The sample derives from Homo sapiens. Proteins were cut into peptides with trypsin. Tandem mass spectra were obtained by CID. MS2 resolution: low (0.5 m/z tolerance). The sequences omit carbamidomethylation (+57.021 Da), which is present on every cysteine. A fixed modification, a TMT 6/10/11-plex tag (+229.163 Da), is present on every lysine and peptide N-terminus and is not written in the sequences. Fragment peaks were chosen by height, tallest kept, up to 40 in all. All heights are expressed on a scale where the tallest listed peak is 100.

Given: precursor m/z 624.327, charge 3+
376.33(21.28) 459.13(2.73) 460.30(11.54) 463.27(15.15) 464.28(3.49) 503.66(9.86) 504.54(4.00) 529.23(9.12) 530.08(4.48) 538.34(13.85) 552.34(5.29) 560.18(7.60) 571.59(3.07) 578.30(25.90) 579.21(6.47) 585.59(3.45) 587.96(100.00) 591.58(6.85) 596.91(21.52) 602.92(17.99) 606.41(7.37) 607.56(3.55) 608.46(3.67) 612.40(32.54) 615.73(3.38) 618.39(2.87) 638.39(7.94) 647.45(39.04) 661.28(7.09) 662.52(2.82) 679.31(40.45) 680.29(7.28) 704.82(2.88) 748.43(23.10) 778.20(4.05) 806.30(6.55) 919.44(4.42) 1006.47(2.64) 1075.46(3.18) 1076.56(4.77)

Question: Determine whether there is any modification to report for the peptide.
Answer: No.

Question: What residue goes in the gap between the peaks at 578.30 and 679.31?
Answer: The difference is 101.01, which corresponds to threonine (T), residue mass 101.05.

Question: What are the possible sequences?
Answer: MGEMQLSSVTDSK
Reliability: very high, 99%

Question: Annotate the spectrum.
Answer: y1 376.33; b6²⁺ 460.30; y2 463.27; y2+i 464.28; b7²⁺ 503.66; b3-H2O 529.23; b8-H2O²⁺ 538.34; y3 578.30; y3+i 579.21; b9-H2O²⁺ 587.96; b9²⁺ 596.91; b10-H2O²⁺ 638.39; b10²⁺ 647.45; y4 679.31; y4+i 680.29; b11²⁺ 704.82; b12²⁺ 748.43; b5 806.30; b6 919.44; b7 1006.47; b8-H2O 1075.46

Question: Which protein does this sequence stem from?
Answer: Rho guanine nucleotide exchange factor TIAM1 (TIAM1, Q13009), residues 583 to 595.

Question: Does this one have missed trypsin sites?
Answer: Zero.

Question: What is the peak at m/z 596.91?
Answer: The ion observed at m/z 596.91 is b9²⁺. It represents the first 9 residues (MGEMQLSSV), charge 2+.

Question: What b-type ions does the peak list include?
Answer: b5, b6, b7, b9, b10, b11 and b12.